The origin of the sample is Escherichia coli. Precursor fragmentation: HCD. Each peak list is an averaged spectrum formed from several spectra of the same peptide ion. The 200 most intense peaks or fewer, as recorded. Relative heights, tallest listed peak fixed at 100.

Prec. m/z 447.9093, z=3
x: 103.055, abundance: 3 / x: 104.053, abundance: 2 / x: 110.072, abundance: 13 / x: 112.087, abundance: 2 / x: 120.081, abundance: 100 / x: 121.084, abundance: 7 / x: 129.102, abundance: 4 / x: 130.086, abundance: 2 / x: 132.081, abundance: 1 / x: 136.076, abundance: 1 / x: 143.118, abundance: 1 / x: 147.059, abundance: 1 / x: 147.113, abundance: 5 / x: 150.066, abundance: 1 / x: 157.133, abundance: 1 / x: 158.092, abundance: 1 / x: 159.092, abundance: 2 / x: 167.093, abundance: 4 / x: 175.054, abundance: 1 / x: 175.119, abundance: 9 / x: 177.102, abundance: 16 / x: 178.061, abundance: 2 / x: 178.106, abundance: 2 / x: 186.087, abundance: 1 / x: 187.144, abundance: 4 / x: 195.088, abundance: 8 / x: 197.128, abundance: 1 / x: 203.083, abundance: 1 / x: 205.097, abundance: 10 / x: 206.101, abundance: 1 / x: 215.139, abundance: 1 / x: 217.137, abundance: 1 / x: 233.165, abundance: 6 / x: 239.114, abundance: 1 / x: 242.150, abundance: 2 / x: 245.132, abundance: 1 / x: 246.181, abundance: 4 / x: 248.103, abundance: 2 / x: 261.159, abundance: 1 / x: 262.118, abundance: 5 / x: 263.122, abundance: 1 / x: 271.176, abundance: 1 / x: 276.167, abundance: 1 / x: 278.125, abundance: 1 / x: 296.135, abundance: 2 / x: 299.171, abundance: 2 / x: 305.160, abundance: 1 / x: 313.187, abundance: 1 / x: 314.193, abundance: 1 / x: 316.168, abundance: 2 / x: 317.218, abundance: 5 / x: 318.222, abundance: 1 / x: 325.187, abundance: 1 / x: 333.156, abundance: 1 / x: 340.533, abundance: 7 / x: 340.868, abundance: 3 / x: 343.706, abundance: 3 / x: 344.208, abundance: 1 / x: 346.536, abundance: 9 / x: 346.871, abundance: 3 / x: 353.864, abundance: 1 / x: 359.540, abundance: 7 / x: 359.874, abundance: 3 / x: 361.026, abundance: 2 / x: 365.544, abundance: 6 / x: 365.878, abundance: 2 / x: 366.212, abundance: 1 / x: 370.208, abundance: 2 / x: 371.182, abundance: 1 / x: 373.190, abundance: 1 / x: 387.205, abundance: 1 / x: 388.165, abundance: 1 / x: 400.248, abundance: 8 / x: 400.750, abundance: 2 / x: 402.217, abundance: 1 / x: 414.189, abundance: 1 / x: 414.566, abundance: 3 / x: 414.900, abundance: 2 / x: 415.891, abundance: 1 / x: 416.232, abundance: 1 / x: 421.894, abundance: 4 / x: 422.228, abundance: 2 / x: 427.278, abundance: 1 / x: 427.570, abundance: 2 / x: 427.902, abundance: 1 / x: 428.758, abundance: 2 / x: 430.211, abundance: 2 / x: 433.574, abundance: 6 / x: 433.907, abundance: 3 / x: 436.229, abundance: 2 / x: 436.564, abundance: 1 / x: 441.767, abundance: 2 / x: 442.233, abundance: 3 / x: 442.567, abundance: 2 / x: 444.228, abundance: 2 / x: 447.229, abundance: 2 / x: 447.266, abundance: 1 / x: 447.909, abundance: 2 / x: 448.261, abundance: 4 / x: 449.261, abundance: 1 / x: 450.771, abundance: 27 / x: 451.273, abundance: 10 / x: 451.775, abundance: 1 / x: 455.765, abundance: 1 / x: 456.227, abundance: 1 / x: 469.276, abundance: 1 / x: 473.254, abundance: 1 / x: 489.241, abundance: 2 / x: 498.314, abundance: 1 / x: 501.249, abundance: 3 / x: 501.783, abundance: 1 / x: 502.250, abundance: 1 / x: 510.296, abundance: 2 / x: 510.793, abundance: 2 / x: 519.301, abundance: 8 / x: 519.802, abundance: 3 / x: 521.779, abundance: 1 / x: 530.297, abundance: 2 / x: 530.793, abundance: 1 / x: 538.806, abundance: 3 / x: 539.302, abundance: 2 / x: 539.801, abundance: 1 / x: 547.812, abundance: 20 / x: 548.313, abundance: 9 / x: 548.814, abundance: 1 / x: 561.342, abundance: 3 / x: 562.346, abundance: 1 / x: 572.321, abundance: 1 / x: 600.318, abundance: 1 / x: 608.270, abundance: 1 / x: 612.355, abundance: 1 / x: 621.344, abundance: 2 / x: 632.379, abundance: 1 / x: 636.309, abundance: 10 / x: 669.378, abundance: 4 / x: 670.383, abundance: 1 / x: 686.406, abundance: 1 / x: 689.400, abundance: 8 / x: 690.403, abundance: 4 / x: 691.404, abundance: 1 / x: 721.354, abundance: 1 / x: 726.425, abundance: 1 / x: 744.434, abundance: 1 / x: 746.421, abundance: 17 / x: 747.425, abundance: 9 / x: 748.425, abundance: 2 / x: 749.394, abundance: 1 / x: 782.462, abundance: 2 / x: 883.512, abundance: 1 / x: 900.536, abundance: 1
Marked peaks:
y1 +R: 175.119
y6: 686.406
y6^2+: 343.706
y7^2+ +L: 400.248
y8 +T: 900.536
y8^2+: 450.771
y9^2+ +H: 519.301
y9^3+: 346.536
y10^2+ +G: 547.812
y10^3+: 365.544
y11^2+ +F: 621.344
y11^3+: 414.566
b2 +[Carbamyl]-GF: 248.103
b8^2+: 414.189
y1-NH3: 158.092
y2-NH3: 314.193
y3-NH3: 427.278
y4-NH3: 498.314
y5-NH3: 612.355
y6-NH3: 669.378
y7-NH3: 782.462
y8-NH3: 883.512
y8-H2O^2+: 441.767
y9-H2O^2+: 510.296
y10-H2O^2+: 538.806
precursor-NH3^3+: 442.233
precursor^3+: 447.909
int(GH-CO): 167.093
int(FG-CO): 177.102
int(NA): 186.087
int(TL-CO): 187.144
int(GH): 195.088
int(TL-H2O): 197.128
int(FG): 205.097
int(TL): 215.139
int(HT): 239.114
int(GHT-H2O): 278.125
int(GHT): 296.135
int(NAL): 299.171
imm(H): 110.072
imm(R-NH3): 112.087
imm(F): 120.081
imm(F) iso1: 121.084
int(FG-CO) iso1: 178.106
int(FG) iso1: 206.101
y6^2+ iso1: 344.208
y9^3+ iso1: 346.871
y10^3+ iso1: 365.878
y10^3+ iso2: 366.212
y7^2+ iso1: 400.750
y11^3+ iso1: 414.900
precursor-NH3^3+ iso1: 442.567
y8^2+ iso1: 451.273
y8^2+ iso2: 451.775
y9-H2O^2+ iso1: 510.793
y9^2+ iso1: 519.802
y10-H2O^2+ iso1: 539.302
y10-H2O^2+ iso2: 539.801
y10^2+ iso1: 548.313
y10^2+ iso2: 548.814
y6-NH3 iso1: 670.383
Sequence: [Carbamyl]-GFGHTLGNALRR (almost certain, 99%)
Theoretical neutral mass: 1340.7062 Da
Explained intensity: 63%
Bond coverage: 8 of 11
Source protein: DNA-directed RNA polymerase subunit alpha (rpoA, P0A7Z4)